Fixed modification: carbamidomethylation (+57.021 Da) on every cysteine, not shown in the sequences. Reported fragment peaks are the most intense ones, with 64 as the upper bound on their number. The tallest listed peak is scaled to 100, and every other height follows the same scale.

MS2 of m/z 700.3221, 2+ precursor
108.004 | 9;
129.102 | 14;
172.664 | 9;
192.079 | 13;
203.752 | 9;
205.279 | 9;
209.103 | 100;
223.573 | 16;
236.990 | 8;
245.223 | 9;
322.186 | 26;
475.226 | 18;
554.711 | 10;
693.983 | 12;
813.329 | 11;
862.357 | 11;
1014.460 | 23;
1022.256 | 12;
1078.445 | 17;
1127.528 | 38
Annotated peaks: 475.226 (y4); 1078.445 (y9); 209.103 (b2); 322.186 (b3); 1014.460 (y9-CH4SO)
Sequence: AHIQM[Oxidation]VNDNGER, 90%
Mass error: -1.0 ppm
Share of listed intensity explained: 49%
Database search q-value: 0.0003
Protein's organism: Arabidopsis thaliana
Observed mass: 1398.630 Da
Stretches of unproven order: A1-H2, Q4-D8, N9-R12

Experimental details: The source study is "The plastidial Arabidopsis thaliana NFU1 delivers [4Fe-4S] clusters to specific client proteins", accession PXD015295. Taxonomy: Arabidopsis thaliana. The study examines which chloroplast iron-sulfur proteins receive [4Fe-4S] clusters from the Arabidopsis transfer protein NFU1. Sample details: material: seedlings; time: 14 days; extract: anti-GFP co-immunoprecipitate. Digest: trypsin. These spectra were measured on Q Exactive. Fragment m/z values are singly charged equivalents where a charge could be assigned, and as recorded otherwise.